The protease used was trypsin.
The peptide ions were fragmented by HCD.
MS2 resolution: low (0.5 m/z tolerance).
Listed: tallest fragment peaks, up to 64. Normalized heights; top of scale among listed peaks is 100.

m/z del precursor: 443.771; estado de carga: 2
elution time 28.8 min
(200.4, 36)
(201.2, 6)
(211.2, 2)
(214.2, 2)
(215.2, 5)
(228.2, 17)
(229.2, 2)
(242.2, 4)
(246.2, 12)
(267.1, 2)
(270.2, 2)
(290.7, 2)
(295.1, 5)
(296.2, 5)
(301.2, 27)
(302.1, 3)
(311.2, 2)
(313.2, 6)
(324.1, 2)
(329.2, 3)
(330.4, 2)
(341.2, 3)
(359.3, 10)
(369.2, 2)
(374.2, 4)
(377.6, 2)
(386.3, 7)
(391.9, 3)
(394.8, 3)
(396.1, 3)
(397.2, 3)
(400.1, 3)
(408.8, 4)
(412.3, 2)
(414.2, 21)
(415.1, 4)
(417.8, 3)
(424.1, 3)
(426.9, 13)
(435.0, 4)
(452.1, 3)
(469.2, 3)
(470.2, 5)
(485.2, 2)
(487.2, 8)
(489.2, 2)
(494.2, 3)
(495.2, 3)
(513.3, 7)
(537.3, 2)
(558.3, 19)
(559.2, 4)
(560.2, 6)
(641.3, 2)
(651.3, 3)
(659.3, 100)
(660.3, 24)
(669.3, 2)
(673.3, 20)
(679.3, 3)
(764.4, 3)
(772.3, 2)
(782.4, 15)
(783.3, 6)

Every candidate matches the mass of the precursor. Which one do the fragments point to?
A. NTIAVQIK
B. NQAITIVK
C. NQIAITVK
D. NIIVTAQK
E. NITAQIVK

E, which is NITAQIVK.

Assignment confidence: high, 99%
What each peak is: 659.3 (y6); 200.4 (a2); 301.2 (a3); 660.3 (y6 13C); 558.3 (y5); 228.2 (b2); 246.2 (y2); 359.3 (y3); 487.2 (y4); 470.2 (y4-NH3); 559.2 (y5 13C); 341.2 (y3-H2O); 400.1 (b4); 329.2 (b3); 211.2 (b2-NH3)